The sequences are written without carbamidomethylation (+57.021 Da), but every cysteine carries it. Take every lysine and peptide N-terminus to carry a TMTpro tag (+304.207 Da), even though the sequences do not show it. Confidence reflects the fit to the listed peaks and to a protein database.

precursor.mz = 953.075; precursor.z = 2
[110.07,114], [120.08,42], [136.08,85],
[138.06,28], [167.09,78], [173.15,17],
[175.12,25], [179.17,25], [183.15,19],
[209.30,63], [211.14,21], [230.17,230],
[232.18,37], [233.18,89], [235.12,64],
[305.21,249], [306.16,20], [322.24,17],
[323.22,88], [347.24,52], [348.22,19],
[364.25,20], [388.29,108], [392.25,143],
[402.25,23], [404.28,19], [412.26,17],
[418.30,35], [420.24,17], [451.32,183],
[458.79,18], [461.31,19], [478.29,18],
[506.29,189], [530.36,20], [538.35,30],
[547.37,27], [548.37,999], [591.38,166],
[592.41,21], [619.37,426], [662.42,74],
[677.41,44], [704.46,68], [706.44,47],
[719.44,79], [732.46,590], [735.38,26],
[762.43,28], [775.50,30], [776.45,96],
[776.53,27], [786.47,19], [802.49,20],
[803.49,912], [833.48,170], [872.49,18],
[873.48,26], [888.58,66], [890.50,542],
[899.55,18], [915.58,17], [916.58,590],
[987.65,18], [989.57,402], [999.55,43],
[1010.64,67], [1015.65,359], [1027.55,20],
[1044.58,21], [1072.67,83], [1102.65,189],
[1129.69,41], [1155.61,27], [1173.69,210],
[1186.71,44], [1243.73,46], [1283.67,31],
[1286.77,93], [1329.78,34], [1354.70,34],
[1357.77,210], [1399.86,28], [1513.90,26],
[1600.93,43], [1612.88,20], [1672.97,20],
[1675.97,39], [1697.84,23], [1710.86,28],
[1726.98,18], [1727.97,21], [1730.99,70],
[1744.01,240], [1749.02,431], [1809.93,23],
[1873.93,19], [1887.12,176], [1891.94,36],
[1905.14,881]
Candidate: SNLLAIVGGGGNPK [99%]
Calculated mass: 1904.1340 Da
Matched intensity: 73%
Cleavages seen: 13 of 13
Protein: WD repeat domain phosphoinositide-interacting protein 4 (WDR45, A0A9F5IXT2)
Taxon: Python bivittatus
Neutral mass: 1904.135 Da
Identified fragments: y1 (451.32), y2 (548.37), y3 (662.42), y4 (719.44), y5 (776.45), y6 (833.48), y7 (890.50), y8 (989.57), y9 (1102.65), y10 (1173.69), y11 (1286.77), y12 (1399.86), y13 (1513.90), b1 (392.25), b2 (506.29), b3 (619.37), b4 (732.46), b5 (803.49), b6 (916.58), b7 (1015.65), b8 (1072.67), b9 (1129.69), b10 (1186.71), b11 (1243.73), b12 (1357.77), y2-H2O (530.36), y7-NH3 (873.48), b5-NH3 (786.47), b6-NH3 (899.55), a1 (364.25), a2 (478.29), a3 (591.38), a4 (704.46), a5 (775.50), a6 (888.58), a7 (987.65), a12 (1329.78), p (1905.14), int(NLLA) (412.26), cleaved tag (305.21)

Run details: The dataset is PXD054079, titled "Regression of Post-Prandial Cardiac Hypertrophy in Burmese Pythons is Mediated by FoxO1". The sample derives from Python bivittatus. The proteins underwent trypsin digestion. The instrument used was Q Exactive HF-X. Where isotope peaks gave a fragment's charge, it was converted to its singly charged m/z.